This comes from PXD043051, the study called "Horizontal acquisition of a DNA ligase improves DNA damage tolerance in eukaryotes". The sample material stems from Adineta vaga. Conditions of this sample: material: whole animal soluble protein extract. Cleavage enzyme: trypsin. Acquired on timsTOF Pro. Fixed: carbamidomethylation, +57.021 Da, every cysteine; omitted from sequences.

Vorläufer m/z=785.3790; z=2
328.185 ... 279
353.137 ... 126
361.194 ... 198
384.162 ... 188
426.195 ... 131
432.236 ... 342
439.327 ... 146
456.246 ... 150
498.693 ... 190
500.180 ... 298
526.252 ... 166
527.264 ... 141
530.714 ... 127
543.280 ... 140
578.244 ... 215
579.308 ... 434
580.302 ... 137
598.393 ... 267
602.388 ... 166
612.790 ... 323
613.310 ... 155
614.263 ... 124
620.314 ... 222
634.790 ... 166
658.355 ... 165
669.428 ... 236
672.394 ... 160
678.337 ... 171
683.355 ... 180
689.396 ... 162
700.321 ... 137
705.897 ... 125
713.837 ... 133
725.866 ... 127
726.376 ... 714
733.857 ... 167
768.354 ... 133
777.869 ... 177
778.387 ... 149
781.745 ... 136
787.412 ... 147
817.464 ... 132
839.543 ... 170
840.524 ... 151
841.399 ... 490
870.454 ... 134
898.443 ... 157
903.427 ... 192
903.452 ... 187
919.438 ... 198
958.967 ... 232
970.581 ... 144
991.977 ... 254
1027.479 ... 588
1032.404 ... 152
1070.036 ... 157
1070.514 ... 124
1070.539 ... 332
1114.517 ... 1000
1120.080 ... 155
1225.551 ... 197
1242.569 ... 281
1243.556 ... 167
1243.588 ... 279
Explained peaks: [(361.194, "y(2) +WR"), (432.236, "y(3) +A"), (579.308, "y(4) +F"), (726.376, "y(5) +F"), (841.399, "y(6) +D"), (1027.479, "y(7) +W"), (1114.517, "y(8) +S"), (1242.569, "y(9) +Q"), (678.337, "y(10)^2 +I"), (328.185, "b(3) +DVI"), (456.246, "b(4) +Q"), (543.280, "b(5) +S"), (1225.551, "y(9)-17"), (612.790, "y(9)-18^2"), (526.252, "b(5)-17")]
Peptide call: DVIQSWDFFAWR (confident)
Neutral mass: 1568.743 Da